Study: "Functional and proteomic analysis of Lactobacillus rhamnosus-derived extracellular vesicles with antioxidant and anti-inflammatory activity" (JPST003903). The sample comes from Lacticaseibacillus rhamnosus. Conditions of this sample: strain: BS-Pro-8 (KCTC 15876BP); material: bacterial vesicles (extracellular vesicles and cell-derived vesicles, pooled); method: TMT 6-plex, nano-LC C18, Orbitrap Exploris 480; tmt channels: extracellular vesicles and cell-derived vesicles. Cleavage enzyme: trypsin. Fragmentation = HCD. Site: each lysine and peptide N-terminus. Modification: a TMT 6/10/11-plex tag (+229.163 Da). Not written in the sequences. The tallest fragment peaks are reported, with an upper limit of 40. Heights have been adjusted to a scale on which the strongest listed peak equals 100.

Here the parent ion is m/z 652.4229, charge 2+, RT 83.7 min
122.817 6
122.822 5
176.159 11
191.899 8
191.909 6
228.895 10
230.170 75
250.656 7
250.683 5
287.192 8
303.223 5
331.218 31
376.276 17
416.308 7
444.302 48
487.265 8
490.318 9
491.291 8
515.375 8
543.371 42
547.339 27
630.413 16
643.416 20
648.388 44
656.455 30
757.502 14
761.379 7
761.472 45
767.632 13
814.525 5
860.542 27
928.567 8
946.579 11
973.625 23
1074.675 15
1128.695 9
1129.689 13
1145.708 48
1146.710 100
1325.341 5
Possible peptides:
* TLVLTGNK (0.99)
PTMs: only the fixed ones; Calculated monoisotopic mass: 1302.8277 Da; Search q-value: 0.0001; Protein match: Cys-tRNA(Pro)/Cys-tRNA(Cys) deacylase (ybaK, A0A0E3D3U3); Protein positions: 54-61; Observed mass: 1302.831 Da
Explained peaks:
m/z 230.170: intact tag
m/z 303.223: a1
m/z 331.218: b1
m/z 376.276: y1
m/z 416.308: a2
m/z 444.302: b2
m/z 490.318: y2
m/z 515.375: a3
m/z 543.371: b3
m/z 547.339: y3
m/z 643.416: precursor-H2O++
m/z 648.388: y4
m/z 656.455: b4
m/z 757.502: b5
m/z 761.472: y5
m/z 814.525: b6
m/z 860.542: y6
m/z 928.567: b7
m/z 973.625: y7